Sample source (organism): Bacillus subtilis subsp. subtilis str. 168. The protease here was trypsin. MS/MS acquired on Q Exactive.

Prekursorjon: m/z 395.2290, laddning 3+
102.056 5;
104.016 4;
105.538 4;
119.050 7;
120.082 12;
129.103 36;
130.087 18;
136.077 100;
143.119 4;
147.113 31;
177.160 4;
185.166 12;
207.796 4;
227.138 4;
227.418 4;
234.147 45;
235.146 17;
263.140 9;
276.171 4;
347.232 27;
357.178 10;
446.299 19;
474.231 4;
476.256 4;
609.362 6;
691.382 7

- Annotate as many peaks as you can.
  147.113,y1
234.147,y2
347.232,y3
446.299,y4
609.362,y5
276.171,b2
476.256,b4
129.103,y1-H2O
130.087,y1-NH3
235.146,int VY-CO
263.140,int VY
102.056,E immonium
120.082,F immonium
136.077,Y immonium

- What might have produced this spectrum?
  1. FKAEVYVLSK (confident)

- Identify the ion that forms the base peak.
  The peak at m/z 136.077 is assigned to Y immonium, which represents the immonium ion of tyrosine.